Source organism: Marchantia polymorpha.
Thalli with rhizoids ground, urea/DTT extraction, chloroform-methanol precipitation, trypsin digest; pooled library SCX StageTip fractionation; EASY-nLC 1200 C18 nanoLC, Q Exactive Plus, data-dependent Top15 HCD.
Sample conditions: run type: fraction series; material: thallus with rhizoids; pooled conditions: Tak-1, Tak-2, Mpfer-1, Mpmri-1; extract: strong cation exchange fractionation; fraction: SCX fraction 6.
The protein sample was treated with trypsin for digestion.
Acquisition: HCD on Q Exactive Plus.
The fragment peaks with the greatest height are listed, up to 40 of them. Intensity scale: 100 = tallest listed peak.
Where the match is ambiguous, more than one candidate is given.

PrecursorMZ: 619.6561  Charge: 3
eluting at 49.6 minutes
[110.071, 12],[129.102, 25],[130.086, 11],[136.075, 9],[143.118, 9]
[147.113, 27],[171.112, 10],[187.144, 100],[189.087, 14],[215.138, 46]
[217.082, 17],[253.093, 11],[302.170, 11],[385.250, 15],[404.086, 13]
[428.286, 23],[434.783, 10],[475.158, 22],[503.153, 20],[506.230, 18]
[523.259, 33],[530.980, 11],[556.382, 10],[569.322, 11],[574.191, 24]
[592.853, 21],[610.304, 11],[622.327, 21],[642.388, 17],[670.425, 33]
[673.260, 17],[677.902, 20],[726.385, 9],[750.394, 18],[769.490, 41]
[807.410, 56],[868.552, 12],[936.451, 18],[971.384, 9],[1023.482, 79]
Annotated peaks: 147.113 y1 +K; 428.286 y4 +PAI; 556.382 y5 +K; 670.425 y6 +N; 769.490 y7 +V; 385.250 y7++; 868.552 y8 +V; 434.783 y8++; 592.853 y12++; 642.388 y13++ +V; 677.902 y14++ +A; 530.980 y16+++ +HV; 569.322 y17+++ +D; 404.086 b3 +C(triox)DH; 503.153 b4 +V; 574.191 b5 +A; 673.260 b6 +V; 129.102 y1-H2O; 130.086 y1-NH3; 971.384 b10-H2O; 475.158 a4; 110.071 H immonium
Possible identities: {"C(triox)DHVAVGTGTVVNKPAIK": "85%"}
Chemical formula: C78H133N23O27S
Calculated monoisotopic mass: 1855.9462 Da
Error: +0.1 ppm
Bond coverage: 12 of 17
Observed mass: 1855.946 Da